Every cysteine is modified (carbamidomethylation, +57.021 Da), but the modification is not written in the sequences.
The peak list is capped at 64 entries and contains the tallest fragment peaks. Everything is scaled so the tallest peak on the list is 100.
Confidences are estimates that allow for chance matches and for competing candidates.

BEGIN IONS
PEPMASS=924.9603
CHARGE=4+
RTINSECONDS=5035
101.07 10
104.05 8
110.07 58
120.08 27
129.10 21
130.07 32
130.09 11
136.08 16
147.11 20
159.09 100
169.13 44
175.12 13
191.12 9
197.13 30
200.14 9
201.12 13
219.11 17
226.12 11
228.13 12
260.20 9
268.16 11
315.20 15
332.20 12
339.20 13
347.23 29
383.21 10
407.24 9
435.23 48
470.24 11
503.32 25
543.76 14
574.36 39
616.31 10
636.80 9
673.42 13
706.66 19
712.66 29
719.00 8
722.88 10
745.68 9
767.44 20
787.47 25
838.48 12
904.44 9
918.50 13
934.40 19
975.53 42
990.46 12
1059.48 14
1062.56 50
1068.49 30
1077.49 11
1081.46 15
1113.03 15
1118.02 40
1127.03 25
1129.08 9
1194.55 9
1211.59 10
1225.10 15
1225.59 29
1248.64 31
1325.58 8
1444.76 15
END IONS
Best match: [Formyl]-LGVHPLSCHGWVLGEHGDSSVPVWSGMNVAGVSLK
Confidence in the match: high
Also possible: LGVHPLS[Formyl]CHGWVLGEHGDSSVPVWSGMNVAGVSLK (very low)
Molecular formula: C164H250N46O48S2
Matched intensity: 67%
Bond coverage: 18 of 34
Organism: Homo sapiens
Precursor neutral mass: 3695.812 Da
Stretches of unproven order: L1-H4, P5-G10, V12-H16, G17-D18, P22-V23, G31-V32
Fragment annotation (best match):
147.11  y1
260.20  y2
347.23  y3
503.32  y5
574.36  y6
673.42  y7
787.47  y8
918.50  y9
975.53  y10
1062.56  y11
1248.64  y12
1444.76  y14
722.88  y14++
435.23  b4
543.76  b10++
636.80  b11++
904.44  b16++
990.46  b18++
1077.49  b20++
1127.03  b21++
1225.10  b23++
129.10  y1-H2O
130.09  y1-NH3
616.31  y12-NH3++
1118.02  b21-H2O++
407.24  a4
169.13  internal-VP-CO
197.13  internal-VP
201.12  internal-LS
228.13  internal-VAG
383.21  internal-PVW
470.24  internal-PVWS
104.05  Imm-M
110.07  Imm-H
159.09  Imm-W
1225.59  b23++ M+1

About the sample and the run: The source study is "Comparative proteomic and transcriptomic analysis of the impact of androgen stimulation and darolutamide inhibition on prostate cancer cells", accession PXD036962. Biological source: Homo sapiens. Recorded for this sample: strain: VCaP; material: prostate cancer cell line. Digestion was done with trypsin. Note that the data were acquired on Q Exactive Plus with HCD fragmentation.